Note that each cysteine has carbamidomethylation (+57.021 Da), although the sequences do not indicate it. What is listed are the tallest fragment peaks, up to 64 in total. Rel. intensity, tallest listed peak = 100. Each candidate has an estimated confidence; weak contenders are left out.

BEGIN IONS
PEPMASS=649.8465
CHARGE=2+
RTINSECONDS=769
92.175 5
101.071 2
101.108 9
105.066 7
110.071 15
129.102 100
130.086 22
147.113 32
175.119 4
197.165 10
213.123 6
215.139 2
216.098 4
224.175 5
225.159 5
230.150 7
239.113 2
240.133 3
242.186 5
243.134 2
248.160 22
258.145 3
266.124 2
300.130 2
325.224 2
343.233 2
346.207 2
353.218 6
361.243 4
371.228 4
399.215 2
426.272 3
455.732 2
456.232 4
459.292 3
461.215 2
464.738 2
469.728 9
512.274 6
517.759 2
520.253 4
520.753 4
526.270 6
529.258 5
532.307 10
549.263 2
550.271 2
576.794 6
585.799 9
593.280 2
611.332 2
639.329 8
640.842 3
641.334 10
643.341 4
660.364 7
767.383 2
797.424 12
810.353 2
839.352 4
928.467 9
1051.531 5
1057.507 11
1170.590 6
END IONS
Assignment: KLEMHQGNLTK (99%)
Molecular formula: C55H95N17O17S; Intensity explained: 84%; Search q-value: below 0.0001; Protein: ATP-dependent protease subunit HslV (hslV, B6EMM0); Taxon: Aliivibrio salmonicida; Observed mass: 1297.678 Da; Residues the ladder does not order: G7-N8
Fragment ions: imm. Q at 101.07, a1 at 101.11, imm. H at 110.07, y1-18 at 129.10, y1-17 at 130.09, y1 at 147.11, int LT at 215.14, b2-18 at 224.18, b2-17 at 225.16, y2-18 at 230.15, b2 at 242.19, int LE at 243.13, y2 at 248.16, y5-17^2+ at 258.15, int HQ at 266.12, int QGN at 300.13, a3 at 343.23, b3-18 at 353.22, y3 at 361.24, b3 at 371.23, y7^2+ at 399.22, y8-18^2+ at 455.73, b8-17^2+ at 461.22, y8^2+ at 464.74, b8^2+ at 469.73, b9-17^2+ at 517.76, y9-18^2+ at 520.25, y9-18^2+ M+1 at 520.75, b9^2+ at 526.27, y9^2+ at 529.26, y5 at 532.31, b10^2+ at 576.79, y10^2+ at 585.80, a5 at 611.33, b5 at 639.33, p-18^2+ at 640.84, p-17^2+ at 641.33, y6-17 at 643.34, y6 at 660.36, b6 at 767.38, y7 at 797.42, y8 at 928.47, b9 at 1051.53, y9 at 1057.51, y10 at 1170.59

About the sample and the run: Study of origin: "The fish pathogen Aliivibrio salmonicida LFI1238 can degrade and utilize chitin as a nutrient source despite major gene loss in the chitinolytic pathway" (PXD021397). The specimen is from Aliivibrio salmonicida LFI1238. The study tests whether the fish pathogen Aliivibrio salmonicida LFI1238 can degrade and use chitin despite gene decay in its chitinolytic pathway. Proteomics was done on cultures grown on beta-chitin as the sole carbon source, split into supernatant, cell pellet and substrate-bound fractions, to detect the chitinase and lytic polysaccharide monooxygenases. Sample conditions: strain: LFI1238; medium: minimal medium with 1% beta-chitin as sole carbon source; time: mid-exponential phase. The enzyme used for digestion was trypsin. Peptides were fragmented with HCD and the spectra were recorded on Q Exactive.